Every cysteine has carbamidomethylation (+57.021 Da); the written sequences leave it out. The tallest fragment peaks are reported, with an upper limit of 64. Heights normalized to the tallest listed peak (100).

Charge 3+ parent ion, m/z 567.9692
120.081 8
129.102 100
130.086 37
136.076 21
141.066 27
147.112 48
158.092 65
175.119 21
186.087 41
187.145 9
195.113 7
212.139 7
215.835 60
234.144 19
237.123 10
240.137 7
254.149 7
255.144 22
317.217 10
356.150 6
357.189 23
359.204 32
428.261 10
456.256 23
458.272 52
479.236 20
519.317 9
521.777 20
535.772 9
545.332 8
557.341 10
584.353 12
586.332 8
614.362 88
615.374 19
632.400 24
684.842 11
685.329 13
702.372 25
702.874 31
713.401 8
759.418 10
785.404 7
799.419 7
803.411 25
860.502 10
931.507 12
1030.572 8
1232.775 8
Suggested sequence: NAINTGTVKEEIDAVK
Assignment confidence: high
PTMs: none
Theoretical neutral mass: 1700.8945 Da
Matched intensity: 40%
Bonds covered: 8 of 15
From protein: Primosomal protein DnaI (dnaI, A0AAX1K212)
Taxon: Streptococcus mutans
Neutral mass: 1700.886 Da
Order not shown by the fragments: N1-A2, N4-T7, I12-D13, A14-V15
Matched peaks: y1 at 147.112 | y3 at 317.217 | y5 at 545.332 | y7 at 803.411 | y8 at 931.507 | y9 at 1030.572 | y13 2+ at 702.372 | b2 at 186.087 | y1-H2O at 129.102 | y1-NH3 at 130.086 | y7-H2O at 785.404 | b13-NH3 2+ at 684.842 | a2 at 158.092 | y13 2+ M+1 at 702.874

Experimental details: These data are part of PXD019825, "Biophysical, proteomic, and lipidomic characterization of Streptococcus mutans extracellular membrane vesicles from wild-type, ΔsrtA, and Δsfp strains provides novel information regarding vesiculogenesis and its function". The sample originates from Streptococcus mutans serotype C. Sample details: material: cytoplasmic membrane; medium: Terleckyj defined medium; genotype: srtA deletion. Protease used: trypsin. The data come from Q Exactive HF.